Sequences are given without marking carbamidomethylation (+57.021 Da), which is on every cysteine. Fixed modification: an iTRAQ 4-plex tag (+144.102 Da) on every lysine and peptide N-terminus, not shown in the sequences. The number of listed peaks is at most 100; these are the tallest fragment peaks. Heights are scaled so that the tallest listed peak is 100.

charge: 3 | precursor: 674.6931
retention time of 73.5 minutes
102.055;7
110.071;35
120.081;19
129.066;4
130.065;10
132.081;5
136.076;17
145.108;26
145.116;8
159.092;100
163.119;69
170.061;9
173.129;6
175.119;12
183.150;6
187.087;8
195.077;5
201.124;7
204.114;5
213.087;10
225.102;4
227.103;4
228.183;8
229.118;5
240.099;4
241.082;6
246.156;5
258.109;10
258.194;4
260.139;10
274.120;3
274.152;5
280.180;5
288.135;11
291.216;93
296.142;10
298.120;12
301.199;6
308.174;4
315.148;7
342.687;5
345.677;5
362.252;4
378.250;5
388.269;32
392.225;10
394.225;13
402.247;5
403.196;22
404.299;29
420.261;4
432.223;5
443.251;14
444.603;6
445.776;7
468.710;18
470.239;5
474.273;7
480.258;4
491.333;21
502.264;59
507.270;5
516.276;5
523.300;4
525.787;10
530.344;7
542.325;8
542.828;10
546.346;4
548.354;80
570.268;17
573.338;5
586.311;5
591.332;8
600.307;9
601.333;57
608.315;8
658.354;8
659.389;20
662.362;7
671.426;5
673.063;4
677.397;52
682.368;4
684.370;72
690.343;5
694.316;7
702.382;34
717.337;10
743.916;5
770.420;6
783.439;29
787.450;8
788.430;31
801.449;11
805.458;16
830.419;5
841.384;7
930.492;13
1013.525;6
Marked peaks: 291.216 (y(1)) | 404.299 (y(2)) | 491.333 (y(3)) | 548.354 (y(4)) | 677.397 (y(5)) | 805.458 (y(6)) | 274.152 (b(1)) | 403.196 (b(2)) | 502.264 (b(3)) | 601.333 (b(4)) | 702.382 (b(5)) | 801.449 (b(6)) | 930.492 (b(7)) | 530.344 (y(4)-H2O) | 659.389 (y(5)-H2O) | 787.450 (y(6)-H2O) | 788.430 (y(6)-NH3) | 394.225 (y(6)-H2O^2) | 684.370 (b(5)-H2O) | 783.439 (b(6)-H2O) | 1013.525 (b(8)-H2O) | 246.156 (a(1)) | 474.273 (a(3)) | 573.338 (a(4)) | 173.129 (internal VT-CO) | 201.124 (internal VT) | 229.118 (internal EV) | 240.099 (internal QE-H2O) | 258.109 (internal QE) | 260.139 (internal TW-CO) | 288.135 (internal TW) | 315.148 (internal WQ) | 102.055 (imm E) | 159.092 (imm W)
Putative peptide: EEVVTVETWQEGSLK, probability 0.99
Molecular formula: C84[13C]6H144N20[15N]2O30
Monoisotopic mass: 2021.0561 Da
Share of listed intensity explained: 59%
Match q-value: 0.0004
Protein match: Glutathione S-transferase P (GSTP1, P09211)
Position in protein: 31-45
Organism: Homo sapiens
Precursor neutral mass: 2021.057 Da
Stretches of unproven order: T8-W9

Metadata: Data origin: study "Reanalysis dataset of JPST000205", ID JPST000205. The sample was sourced from Homo sapiens. Conditions of this sample: strain: HCT116; material: cells; health: colorectal cancer; itraq mix: metastatic clone (116, 117) vs non-metastatic parent clone (114, 115). The sample was digested using trypsin. For these measurements the instrument was LTQ Orbitrap Velos.